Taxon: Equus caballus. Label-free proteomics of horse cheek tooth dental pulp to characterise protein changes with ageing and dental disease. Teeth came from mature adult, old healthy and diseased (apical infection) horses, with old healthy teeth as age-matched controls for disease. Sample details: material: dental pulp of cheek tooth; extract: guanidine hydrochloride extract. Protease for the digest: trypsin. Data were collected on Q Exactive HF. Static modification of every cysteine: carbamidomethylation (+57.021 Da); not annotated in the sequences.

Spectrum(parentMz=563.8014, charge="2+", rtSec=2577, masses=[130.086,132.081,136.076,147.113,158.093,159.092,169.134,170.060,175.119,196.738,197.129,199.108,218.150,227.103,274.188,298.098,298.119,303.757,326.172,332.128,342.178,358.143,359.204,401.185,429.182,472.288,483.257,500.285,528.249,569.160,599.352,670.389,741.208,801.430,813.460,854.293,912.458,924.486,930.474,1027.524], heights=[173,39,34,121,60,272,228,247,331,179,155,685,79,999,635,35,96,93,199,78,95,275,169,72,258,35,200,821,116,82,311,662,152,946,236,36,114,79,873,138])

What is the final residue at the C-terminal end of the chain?
Residue: arginine (R).

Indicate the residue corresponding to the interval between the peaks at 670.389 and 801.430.
The interval measures 131.041 and matches methionine (M), residue mass 131.040.

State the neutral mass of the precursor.
1125.588 Da, calculated as (m/z − 1.00728) × 2.

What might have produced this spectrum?
VPEMAVPEVR [near certain]

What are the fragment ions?
internal PE	227.10
y7	801.43
y8	930.47
y4	500.29
internal PE-28	199.11
y6	670.39
y2	274.19
y1	175.12
y5	599.35
internal PEM	358.14
internal PEMA	429.18
a2	169.13
y4-17	483.26
b3	326.17
b2	197.13
y9	1027.52
b5	528.25
y8-18	912.46
internal EMA	332.13
y1-17	158.09

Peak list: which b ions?
b2, b3 and b5.

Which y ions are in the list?
y1, y2, y4, y5, y6, y7, y8 and y9.